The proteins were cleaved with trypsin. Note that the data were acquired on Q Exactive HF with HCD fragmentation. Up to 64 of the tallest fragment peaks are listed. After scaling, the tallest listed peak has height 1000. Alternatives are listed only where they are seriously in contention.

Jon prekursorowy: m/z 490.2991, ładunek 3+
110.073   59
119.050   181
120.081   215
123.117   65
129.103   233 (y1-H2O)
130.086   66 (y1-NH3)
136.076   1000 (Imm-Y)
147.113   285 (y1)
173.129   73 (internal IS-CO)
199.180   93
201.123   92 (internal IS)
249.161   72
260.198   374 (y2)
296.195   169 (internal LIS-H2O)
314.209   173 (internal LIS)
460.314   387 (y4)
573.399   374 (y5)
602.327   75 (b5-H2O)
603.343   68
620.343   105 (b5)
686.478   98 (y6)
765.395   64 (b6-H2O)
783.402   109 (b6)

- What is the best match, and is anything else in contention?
  KLNYTYLISILK
Certainty: near certain

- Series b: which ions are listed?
  b5 and b6.

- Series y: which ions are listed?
  y1, y2, y4, y5 and y6.

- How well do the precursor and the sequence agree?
  A theoretical m/z of 490.2973 puts the error at +3.6 ppm.

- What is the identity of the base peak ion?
  m/z 136.076 = Imm-Y; the immonium ion of tyrosine.